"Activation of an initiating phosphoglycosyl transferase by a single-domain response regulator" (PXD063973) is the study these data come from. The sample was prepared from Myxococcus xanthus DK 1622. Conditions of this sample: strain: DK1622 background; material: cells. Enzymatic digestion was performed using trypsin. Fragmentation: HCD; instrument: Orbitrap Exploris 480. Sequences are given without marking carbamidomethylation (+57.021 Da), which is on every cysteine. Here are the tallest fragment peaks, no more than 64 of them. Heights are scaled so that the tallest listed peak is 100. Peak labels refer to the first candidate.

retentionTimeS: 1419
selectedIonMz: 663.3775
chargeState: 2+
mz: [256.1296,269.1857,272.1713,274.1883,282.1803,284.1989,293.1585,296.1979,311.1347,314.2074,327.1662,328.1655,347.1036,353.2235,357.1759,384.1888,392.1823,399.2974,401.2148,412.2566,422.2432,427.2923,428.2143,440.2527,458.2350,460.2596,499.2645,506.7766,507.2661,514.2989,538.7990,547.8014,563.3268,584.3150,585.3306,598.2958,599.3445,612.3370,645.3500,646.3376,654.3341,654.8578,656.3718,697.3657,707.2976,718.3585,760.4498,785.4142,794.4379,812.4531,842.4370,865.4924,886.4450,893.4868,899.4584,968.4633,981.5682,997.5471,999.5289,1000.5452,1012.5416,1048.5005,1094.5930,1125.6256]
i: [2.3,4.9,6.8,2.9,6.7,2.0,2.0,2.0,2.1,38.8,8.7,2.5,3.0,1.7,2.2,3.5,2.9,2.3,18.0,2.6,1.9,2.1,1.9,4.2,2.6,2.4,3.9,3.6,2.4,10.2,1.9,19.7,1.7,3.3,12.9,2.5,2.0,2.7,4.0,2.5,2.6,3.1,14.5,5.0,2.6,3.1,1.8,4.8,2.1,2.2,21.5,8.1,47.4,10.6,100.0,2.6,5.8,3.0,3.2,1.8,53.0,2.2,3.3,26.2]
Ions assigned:
int(ALP) 282.1803
int(IIG) 284.1989
b(3)-H2O+ 296.1979
b(3)+ 314.2074
int(IGGE) 357.1759
y(3)-NH3+ 384.1888
a(4)+ 399.2974
y(3)+ 401.2148
b(4)+ 427.2923
y(10)++ 506.7766
y(4)+ 514.2989
y(5)+ 585.3306
precursor-NH3++ 654.8578
y(6)+ 656.3718
y(7)+ 785.4142
b(9)-H2O+ 794.4379
b(9)+ 812.4531
y(8)+ 842.4370
y(9)+ 899.4584
y(10)+ 1012.5416
y(11)+ 1125.6256
Candidate sequences:
1. TVIIGGEAALPER: 0.99
Molecular formula: C58H100N16O19; Theoretical neutral mass: 1324.7351 Da; Error: +4.1 ppm; Share of listed intensity explained: 62%; Cleavages seen: 9 of 12; Protein match: Non-ribosomal peptide synthase MxcG (MXAN_3643, Q1D693); Location: 720-732; Protein's organism: Myxococcus xanthus; Neutral mass: 1324.740 Da; Residues the ladder does not order: T1-V2, P11-R13